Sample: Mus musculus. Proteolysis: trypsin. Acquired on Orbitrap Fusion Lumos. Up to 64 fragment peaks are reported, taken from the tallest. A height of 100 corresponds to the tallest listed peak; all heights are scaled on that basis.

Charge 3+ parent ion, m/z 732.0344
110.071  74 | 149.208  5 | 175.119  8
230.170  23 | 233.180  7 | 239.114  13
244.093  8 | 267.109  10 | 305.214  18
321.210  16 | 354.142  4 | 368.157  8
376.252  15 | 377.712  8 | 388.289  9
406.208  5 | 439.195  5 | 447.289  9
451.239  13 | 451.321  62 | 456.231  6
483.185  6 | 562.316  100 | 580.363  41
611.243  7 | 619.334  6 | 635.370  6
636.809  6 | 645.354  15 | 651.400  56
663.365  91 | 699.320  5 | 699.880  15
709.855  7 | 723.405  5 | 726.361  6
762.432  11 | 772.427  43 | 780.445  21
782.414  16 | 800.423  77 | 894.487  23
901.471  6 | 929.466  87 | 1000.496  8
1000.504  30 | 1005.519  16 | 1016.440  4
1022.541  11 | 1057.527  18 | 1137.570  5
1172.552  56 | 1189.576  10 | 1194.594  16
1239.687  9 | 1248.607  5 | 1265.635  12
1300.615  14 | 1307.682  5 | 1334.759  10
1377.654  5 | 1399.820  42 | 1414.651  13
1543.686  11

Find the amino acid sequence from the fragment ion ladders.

Since the precursor at m/z 732.0344 has charge 3+, its neutral mass is 2193.081 Da.

Take water plus a proton (19.018) as the start and read the y series from the C-terminus:
y1 451.321: +432.303 = K(+304.21)
y2 580.363: +129.042 = E
y3 651.400: +71.037 = A
y4 780.445: +129.045 = E
y5 894.487: +114.042 = N
y6 1022.541: +128.054 = Q
y7 1137.570: +115.029 = D
y8 1194.594: +57.024 = G
y9 1265.635: +71.041 = A
Between the last y ion and the whole peptide (MH+): 928.45 = residues left unassigned

b-ion ladder, read starting at the N-terminus, from a single proton (1.007):
b1 376.252: +375.245 = A with the terminal +304.21
b2 447.289: +71.037 = A
b3 562.316: +115.027 = D
b4 663.365: +101.049 = T
b5 800.423: +137.058 = H
b6 929.466: +129.043 = E
b7 1000.504: +71.038 = A
b8 1057.527: +57.023 = G
b9 1172.552: +115.025 = D
b10 1300.615: +128.063 = Q
b11 1414.651: +114.036 = N
b12 1543.686: +129.035 = E
End of the b ladder to MH+ - H2O: 632.39 = residues left unassigned

So the match is (tmtpro)-AADTHEAGDQNEAEK(tmtpro), and its mass works out to 2193.079 Da.

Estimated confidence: very high
Peak assignments: 562.316 [b3], 663.365 [b4], 929.466 [b6], 800.423 [b5], 110.071 [immonium H], 451.321 [y1], 1172.552 [b9], 651.400 [y3], 772.427 [a5], 580.363 [y2], 1000.504 [b7], 894.487 [y5], 780.445 [y4], 305.214 [intact tag], 1057.527 [b8], 1005.519 [y6-NH3], 1194.594 [y8], 782.414 [b5-H2O], 376.252 [b1], 645.354 [b4-H2O], 1300.615 [b10], 1414.651 [b11], 239.114 [TH internal], 1265.635 [y9], 1022.541 [y6], 1543.686 [b12], 762.432 [y4-H2O], 267.109 [HE internal], 447.289 [b2], 244.093 [DQ internal], 368.157 [THE internal], 726.361 [precursor-NH3+++], 456.231 [b6-H2O++], 483.185 [DTHE internal], 635.370 [a4], 901.471 [a6], 439.195 [THEA internal], 699.320 [b11-NH3++], 1137.570 [y7], 1248.607 [y9-NH3], 1377.654 [y10-NH3], 354.142 [DTH internal]